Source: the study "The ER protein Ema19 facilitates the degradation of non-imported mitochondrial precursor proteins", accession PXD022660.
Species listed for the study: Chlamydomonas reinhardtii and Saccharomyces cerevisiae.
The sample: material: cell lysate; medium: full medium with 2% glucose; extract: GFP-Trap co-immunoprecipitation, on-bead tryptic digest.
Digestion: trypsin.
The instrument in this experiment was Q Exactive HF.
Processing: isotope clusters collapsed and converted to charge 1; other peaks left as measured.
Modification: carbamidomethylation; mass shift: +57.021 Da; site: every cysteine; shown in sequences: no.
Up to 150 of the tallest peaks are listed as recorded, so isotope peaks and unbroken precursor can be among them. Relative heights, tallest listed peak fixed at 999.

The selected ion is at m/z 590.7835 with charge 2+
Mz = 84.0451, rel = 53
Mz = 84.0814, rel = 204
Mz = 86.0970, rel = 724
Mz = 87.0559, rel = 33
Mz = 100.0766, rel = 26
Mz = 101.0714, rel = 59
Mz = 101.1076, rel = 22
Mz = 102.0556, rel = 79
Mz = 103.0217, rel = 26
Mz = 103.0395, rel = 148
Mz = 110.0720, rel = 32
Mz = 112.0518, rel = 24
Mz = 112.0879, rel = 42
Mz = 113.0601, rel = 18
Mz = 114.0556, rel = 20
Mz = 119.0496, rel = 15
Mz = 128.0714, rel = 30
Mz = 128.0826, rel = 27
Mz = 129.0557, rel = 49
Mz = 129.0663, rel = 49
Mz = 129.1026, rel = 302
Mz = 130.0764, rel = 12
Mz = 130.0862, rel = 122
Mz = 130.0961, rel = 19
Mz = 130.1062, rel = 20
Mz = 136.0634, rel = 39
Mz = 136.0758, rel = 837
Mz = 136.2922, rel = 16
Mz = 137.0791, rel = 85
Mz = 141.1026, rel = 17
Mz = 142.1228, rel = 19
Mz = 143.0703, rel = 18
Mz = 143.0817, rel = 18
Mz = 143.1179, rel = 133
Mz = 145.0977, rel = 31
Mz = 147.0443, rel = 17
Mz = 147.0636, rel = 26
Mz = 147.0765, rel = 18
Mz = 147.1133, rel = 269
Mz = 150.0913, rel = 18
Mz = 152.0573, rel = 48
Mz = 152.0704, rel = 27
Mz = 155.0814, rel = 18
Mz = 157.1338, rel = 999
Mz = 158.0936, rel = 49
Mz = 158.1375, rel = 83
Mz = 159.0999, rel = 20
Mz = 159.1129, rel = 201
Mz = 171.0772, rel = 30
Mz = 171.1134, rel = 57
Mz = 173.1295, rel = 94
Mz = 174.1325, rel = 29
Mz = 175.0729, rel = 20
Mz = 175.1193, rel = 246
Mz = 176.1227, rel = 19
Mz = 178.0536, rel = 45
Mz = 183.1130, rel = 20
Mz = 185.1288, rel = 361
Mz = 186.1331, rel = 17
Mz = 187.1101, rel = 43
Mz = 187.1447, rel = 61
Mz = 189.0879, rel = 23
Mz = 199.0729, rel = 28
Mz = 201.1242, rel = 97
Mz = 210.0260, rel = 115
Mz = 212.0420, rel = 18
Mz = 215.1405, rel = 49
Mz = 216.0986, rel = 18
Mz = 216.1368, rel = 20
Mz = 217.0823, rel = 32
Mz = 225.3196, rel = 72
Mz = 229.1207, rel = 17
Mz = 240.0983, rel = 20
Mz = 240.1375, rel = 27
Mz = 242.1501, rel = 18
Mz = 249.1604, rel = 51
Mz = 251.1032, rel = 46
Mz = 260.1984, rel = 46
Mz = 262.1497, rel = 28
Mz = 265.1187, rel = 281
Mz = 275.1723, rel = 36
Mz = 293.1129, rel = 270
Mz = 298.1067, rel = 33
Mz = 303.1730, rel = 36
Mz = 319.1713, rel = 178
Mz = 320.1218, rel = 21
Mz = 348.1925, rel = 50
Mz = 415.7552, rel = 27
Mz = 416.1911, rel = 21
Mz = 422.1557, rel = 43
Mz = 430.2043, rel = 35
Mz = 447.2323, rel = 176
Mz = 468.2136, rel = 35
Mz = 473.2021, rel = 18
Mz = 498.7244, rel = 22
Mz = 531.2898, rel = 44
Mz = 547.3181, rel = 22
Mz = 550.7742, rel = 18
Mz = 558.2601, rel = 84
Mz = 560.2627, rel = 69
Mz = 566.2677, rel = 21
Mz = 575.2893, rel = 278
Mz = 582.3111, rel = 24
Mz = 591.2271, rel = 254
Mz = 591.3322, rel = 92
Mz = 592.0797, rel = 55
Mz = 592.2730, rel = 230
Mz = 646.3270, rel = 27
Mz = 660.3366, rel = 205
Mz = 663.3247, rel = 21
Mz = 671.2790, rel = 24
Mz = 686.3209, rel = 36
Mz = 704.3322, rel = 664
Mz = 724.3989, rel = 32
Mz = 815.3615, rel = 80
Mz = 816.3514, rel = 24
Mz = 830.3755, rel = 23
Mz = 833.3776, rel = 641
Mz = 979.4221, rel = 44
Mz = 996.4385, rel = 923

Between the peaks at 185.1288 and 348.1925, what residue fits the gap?
The separation is 163.0637, consistent with tyrosine (Y) at residue mass 163.0633.

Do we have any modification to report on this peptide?
No.

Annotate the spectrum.
175.1193 -> y1 +R, 262.1497 -> y2 +S, 319.1713 -> y3 +G, 447.2323 -> y4 +Q, 575.2893 -> y5 +Q, 704.3322 -> y6 +E, 833.3776 -> y7 +E, 996.4385 -> y8 +Y, 498.7244 -> y8^2, 185.1288 -> b2 +AI, 348.1925 -> b3 +Y, 158.0936 -> y1-17, 430.2043 -> y4-17, 558.2601 -> y5-17, 686.3209 -> y6-18, 815.3615 -> y7-18, 816.3514 -> y7-17, 979.4221 -> y8-17, 157.1338 -> a2, 265.1187 -> int(YE-28), 293.1129 -> int(YE), 422.1557 -> int(YEE), 84.0451 -> immonium E-18, 86.0970 -> immonium L/I, 101.0714 -> immonium Q, 102.0556 -> immonium E, 112.0879 -> immonium R-17, 136.0758 -> immonium Y, 137.0791 -> immonium Y+i, 158.1375 -> a2+i, 176.1227 -> y1+i, 186.1331 -> b2+i

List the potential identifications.
AIYEEQQGSR (confidence 99%)